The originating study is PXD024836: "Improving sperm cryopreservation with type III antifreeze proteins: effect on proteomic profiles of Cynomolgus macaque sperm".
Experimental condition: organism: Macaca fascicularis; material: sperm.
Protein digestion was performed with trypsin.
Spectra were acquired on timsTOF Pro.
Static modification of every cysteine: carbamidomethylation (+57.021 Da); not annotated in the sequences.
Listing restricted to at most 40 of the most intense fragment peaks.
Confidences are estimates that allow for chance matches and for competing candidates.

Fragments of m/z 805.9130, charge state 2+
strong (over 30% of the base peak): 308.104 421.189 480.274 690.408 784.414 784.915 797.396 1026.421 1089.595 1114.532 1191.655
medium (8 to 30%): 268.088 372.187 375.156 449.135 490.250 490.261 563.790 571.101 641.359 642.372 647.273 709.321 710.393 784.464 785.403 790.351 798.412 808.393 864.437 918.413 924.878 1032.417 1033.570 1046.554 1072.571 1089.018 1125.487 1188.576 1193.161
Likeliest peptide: FCLTGGK[Carbamyl]NPIGYLK - 0.35
Observed mass: 1609.811 Da
Fragment matches: y10 (1089.595), y4 (480.274), b2 (308.104), y6 (690.408), b10-NH3 (1114.532), b3 (421.189), parent-NH3^2+ (797.396), y10-NH3 (1072.571), b11 (1188.576), b7-NH3 (790.351)